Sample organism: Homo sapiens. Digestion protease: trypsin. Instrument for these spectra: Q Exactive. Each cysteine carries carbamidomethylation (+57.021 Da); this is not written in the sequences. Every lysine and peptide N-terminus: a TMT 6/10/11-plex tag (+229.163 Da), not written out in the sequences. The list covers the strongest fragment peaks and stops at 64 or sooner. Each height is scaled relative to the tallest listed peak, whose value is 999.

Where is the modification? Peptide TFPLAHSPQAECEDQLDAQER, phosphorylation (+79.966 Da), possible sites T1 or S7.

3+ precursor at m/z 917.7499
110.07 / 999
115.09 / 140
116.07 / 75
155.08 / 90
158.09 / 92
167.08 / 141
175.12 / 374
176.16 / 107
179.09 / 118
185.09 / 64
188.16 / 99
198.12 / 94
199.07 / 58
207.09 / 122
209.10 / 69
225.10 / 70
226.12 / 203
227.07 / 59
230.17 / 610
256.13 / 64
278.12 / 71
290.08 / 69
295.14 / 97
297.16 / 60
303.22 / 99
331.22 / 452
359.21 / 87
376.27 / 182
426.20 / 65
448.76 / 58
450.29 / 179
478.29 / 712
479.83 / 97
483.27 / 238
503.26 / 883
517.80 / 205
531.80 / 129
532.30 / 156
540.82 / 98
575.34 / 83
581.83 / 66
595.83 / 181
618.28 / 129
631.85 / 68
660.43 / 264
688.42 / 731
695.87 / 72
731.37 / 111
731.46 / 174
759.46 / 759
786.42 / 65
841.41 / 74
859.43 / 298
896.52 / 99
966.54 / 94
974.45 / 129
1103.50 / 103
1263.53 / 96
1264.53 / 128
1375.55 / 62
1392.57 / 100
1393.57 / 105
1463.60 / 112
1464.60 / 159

The modification must be on S7, not on T1, to fit b2 at 478.29, b4 at 688.42 and b5 at 759.46. The modification lies on S7, hence TFPLAHS(ph)PQAECEDQLDAQER.

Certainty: almost certain, 99%
Labelled peaks: 110.07 [imm H], 158.09 [y1-NH3], 175.12 [y1], 198.12 [int PQ-CO], 209.10 [int AH], 226.12 [int PQ], 230.17 [cleaved tag], 290.08 [int EC], 297.16 [int PQA], 303.22 [a1], 331.22 [b1], 426.20 [int PQAE], 448.76 [b6++], 450.29 [a2], 478.29 [b2], 483.27 [b7-H3PO4++], 503.26 [y4], 531.80 [b8-H3PO4++], 532.30 [b8-H3PO4++ 13C], 575.34 [b3], 595.83 [b9-H3PO4++], 618.28 [y5], 660.43 [a4], 688.42 [b4], 695.87 [b11-H3PO4++], 731.37 [y6], 731.46 [a5], 759.46 [b5], 841.41 [y7-H2O], 859.43 [y7], 896.52 [b6], 974.45 [y8], 1103.50 [y9], 1263.53 [y10], 1264.53 [y10 13C], 1375.55 [y11-NH3], 1392.57 [y11], 1393.57 [y11 13C], 1463.60 [y12], 1464.60 [y12 13C]